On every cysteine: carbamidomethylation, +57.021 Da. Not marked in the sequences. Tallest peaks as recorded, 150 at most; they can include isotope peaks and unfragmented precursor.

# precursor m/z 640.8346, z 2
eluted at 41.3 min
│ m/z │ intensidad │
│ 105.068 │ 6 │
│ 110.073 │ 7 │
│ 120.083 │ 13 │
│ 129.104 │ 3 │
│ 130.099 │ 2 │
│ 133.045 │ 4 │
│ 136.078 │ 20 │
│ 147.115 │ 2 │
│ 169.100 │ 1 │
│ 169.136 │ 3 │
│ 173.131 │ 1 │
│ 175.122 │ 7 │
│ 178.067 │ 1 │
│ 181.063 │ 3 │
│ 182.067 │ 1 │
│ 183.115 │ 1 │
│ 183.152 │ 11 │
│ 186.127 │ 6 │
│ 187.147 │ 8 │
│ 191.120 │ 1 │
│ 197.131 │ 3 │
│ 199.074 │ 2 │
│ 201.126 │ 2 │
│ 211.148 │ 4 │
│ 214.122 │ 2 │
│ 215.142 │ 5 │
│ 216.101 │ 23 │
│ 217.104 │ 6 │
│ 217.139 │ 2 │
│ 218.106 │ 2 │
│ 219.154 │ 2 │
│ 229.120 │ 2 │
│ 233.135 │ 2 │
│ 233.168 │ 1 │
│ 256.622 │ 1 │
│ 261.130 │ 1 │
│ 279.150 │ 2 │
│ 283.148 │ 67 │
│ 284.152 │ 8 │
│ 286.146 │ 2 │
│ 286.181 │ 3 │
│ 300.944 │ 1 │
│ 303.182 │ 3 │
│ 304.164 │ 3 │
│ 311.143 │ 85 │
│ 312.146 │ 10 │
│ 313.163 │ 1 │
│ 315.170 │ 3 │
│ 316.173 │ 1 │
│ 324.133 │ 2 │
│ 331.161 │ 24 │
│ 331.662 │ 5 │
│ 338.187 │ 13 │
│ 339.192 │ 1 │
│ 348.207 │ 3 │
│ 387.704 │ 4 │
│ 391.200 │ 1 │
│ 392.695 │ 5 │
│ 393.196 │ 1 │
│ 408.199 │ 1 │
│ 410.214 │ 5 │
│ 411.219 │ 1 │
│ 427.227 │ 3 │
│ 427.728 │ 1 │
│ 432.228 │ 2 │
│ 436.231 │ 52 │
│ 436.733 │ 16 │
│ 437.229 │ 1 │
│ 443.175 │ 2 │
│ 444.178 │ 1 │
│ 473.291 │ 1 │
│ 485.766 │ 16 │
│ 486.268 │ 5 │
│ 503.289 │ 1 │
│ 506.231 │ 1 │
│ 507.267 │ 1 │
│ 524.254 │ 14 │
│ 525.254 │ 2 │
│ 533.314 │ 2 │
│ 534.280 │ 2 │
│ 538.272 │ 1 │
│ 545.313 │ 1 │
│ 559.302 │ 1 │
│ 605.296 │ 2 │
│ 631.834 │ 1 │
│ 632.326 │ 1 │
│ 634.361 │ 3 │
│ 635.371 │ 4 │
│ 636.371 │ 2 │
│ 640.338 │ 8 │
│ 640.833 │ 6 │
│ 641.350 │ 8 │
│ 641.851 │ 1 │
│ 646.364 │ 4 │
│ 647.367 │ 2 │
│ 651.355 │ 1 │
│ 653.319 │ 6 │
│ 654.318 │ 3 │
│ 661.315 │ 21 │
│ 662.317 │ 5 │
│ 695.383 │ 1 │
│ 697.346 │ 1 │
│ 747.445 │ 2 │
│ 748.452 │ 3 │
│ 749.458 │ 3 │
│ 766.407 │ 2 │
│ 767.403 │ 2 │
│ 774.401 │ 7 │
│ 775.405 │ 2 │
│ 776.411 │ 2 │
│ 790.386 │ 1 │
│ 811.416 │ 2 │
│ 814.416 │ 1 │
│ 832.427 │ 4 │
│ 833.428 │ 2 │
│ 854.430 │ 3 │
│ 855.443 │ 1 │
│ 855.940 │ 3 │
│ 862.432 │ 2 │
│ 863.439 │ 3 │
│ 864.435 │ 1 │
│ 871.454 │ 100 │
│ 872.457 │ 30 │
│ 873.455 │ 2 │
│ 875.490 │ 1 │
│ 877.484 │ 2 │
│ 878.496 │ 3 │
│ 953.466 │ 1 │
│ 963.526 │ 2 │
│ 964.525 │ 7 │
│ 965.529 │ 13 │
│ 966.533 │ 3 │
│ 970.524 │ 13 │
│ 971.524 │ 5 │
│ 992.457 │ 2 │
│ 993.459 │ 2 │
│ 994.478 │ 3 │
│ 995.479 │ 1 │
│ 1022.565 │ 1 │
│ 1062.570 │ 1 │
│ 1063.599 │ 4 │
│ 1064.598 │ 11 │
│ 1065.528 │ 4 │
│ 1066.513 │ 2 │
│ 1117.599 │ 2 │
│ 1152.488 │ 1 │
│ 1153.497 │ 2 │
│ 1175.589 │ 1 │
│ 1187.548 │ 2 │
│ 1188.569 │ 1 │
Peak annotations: 871.45 = y7+, 311.14 = b2+, 283.15 = a2+, 436.23 = y7++, 872.46 = y7+ 13C, 331.16 = y5++, 661.32 = y5+, 136.08 = Imm-Y, 436.73 = y7++ 13C, 485.77 = y8++, 524.25 = y4+, 338.19 = y2+, 120.08 = Imm-F, 970.52 = y8+, 183.15 = internal PI-CO, 312.15 = b2+ 13C, 284.15 = a2+ 13C, 175.12 = y1+, 110.07 = Imm-H, 774.40 = y6+, 640.83 = parent++, 486.27 = y8++ 13C, 662.32 = y5+ 13C, 971.52 = y8+ 13C, 331.66 = y5++ 13C, 410.21 = b3+, 211.15 = internal PI, 387.70 = y6++, 427.23 = y7-H2O++, 854.43 = y7-NH3+, 348.21 = internal PIH, 169.14 = internal VP-CO, 197.13 = internal VP, 525.25 = y4+ 13C, 873.46 = y7+ 13C2, 1117.60 = y9+, 324.13 = internal HGE, 339.19 = y2+ 13C, 631.83 = parent-H2O++, 559.30 = y9++, 632.33 = parent-NH3++, 427.73 = y7-H2O++ 13C, 507.27 = b4+, 411.22 = b3+ 13C
Top candidate: YFVPIHGEYR, 0.99
Modified residues: none | Monoisotopic mass: 1279.6350 Da | Error: +15.4 ppm | Intensity explained: 67% | Source protein: Ribonuclease J (rnjB, A0A1D2KR52) | Residues: 387-396 | Organism: Brochothrix thermosphacta | Observed mass: 1279.655 Da | Order not shown by the fragments: G7-E8
Another precursor seems to contribute: HGM[Oxidation]TPIICCGETLEQR/3 at m/z 639.97, with 303.18 = y2+, 432.23 = y3+, 443.18 = b4+, 545.31 = y4+, 646.36 = y5+, 653.32 = b6+, 766.41 = b7+, 775.41 = y6+, 832.43 = y7+, 992.46 = y8+, 1152.49 = y9+

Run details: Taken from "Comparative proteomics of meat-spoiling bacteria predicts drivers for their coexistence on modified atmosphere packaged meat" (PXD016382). Experimental condition: material: bacterial cells; medium: meat simulation medium; time: exponential growth phase. The protease used was trypsin. Spectra were acquired by HCD fragmentation; the instrument was Q Exactive HF-X.